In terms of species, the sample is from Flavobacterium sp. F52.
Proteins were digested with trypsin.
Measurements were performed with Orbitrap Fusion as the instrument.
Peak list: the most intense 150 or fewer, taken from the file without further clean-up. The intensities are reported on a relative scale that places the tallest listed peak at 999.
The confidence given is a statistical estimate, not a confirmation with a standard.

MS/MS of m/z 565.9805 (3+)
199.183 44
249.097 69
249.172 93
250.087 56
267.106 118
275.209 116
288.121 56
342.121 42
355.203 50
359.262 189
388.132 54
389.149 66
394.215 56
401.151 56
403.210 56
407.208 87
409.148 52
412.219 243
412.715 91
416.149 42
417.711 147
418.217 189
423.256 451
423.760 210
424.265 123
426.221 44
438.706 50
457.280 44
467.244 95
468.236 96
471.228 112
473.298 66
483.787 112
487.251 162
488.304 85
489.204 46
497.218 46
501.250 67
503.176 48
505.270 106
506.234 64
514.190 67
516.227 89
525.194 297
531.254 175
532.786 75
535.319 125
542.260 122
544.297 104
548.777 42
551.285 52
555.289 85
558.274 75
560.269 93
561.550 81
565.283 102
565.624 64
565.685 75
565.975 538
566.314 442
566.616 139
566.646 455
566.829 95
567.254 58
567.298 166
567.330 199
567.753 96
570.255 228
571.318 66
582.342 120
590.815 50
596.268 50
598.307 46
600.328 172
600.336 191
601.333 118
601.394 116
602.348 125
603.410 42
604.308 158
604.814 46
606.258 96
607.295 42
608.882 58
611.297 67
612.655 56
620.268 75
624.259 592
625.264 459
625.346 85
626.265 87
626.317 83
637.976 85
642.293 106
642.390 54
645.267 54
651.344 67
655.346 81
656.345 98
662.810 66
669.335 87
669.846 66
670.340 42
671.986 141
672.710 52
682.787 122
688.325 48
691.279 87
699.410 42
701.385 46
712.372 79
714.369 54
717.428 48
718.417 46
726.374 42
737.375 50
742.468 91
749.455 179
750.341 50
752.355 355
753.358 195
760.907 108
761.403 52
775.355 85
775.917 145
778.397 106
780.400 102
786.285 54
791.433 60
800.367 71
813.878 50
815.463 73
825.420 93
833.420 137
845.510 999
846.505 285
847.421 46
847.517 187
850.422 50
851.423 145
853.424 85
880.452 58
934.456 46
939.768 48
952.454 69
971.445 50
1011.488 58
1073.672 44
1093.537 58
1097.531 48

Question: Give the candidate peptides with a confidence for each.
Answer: HEEEVKVPFLELVK (0.99)

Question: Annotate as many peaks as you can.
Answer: 845.51 = y7, 624.26 = b5, 565.98 = precursor^3, 625.26 = b5 M+1, 566.65 = precursor^3 M+2, 423.26 = y7^2, 566.31 = precursor^3 M+1, 752.36 = b6, 525.19 = b4, 423.76 = y7^2 M+1, 753.36 = b6 M+1, 600.34 = PFLEL internal, 359.26 = y3, 487.25 = PFLE internal, 851.42 = b7, 833.42 = b7-18, 424.27 = y7^2 M+2, 267.11 = b2, 601.39 = y5, 606.26 = b5-18, 626.27 = b5 M+2, 669.34 = b11^2, 488.30 = y4, 249.10 = b2-18, 388.13 = EEE internal, 642.39 = y11-17^2, 596.27 = a5, 426.22 = b7^2, 457.28 = VPFL internal

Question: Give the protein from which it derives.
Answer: Inner membrane metabolite transport protein YhjE (yhjE, A0AAC9D136, Flavobacterium anhuiense), residues 222 to 235.

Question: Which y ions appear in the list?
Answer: y3, y4, y5 and y7.